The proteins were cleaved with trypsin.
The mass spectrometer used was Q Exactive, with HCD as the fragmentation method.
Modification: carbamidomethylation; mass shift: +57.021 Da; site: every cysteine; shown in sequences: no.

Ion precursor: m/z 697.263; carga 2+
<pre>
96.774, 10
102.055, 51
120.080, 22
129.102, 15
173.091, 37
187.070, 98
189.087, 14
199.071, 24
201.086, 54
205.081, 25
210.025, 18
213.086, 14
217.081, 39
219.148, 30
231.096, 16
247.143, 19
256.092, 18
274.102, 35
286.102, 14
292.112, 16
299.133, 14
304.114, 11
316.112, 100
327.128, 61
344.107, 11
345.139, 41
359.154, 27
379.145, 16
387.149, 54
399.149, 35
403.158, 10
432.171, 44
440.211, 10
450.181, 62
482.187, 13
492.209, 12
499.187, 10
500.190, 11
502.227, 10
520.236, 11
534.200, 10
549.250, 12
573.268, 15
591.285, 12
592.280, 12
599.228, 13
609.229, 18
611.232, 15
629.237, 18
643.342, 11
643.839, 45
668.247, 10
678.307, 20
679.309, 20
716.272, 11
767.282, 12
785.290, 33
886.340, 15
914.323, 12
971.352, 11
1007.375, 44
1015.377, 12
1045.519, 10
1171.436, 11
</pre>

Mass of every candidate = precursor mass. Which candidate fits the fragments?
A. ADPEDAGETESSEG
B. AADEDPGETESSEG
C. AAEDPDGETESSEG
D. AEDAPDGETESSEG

The answer is D, AEDAPDGETESSEG.

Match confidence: 99%
What each peak is:
102.06,imm. E
173.09,a2
187.07,y2-H2O
201.09,b2
205.08,y2
274.10,y3-H2O
286.10,int ESS-H2O
292.11,y3
304.11,int ESS
316.11,b3
359.15,a4
379.15,y4
387.15,b4
399.15,int DAPD
599.23,b6
609.23,y6
629.24,int PDGETE
767.28,b8-H2O
785.29,b8
886.34,b9
1007.38,y10
1015.38,b10
1171.44,b12-H2O